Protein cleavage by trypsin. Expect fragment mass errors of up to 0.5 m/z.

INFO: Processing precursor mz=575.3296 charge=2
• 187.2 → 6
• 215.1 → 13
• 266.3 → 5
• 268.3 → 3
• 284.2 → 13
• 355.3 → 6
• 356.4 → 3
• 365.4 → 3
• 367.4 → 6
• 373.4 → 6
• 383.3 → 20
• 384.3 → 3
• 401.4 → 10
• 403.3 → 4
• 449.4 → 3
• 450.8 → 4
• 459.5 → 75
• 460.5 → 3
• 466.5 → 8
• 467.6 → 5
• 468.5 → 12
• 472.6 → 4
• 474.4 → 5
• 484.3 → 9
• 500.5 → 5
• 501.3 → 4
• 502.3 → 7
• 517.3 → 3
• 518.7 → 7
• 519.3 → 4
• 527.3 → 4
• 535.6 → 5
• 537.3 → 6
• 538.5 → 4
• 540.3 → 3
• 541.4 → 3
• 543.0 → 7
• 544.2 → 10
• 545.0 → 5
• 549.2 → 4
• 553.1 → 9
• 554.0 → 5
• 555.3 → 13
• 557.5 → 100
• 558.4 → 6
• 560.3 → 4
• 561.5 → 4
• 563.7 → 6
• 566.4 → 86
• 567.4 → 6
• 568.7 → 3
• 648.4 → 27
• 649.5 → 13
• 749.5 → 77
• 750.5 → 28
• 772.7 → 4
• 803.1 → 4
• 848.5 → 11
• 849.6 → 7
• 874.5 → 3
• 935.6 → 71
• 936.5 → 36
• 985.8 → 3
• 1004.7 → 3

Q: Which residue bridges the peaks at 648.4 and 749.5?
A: The residue mass of threonine (T) is 101.0, which matches the gap of 101.1.

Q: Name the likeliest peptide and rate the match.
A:
- LTSVTAPLGYK (prob. 99%)

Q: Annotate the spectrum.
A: prec-H2O²⁺ 566.4, y7 749.5, y9-H2O²⁺ 459.5, y9 935.6, y9 M+1 936.5, y7 M+1 750.5, y6 648.4, b4-H2O 383.3, b6-H2O 555.3, y6 M+1 649.5, b2 215.1, b3-H2O 284.2, y9²⁺ 468.5, y8 848.5, b4 401.4, b5-H2O 484.3, b5 502.3, y8 M+1 849.6, a2 187.2, a4 373.4, y3 367.4, y5-NH3 560.3, b4-H2O M+1 384.3

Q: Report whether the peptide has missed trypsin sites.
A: None were missed.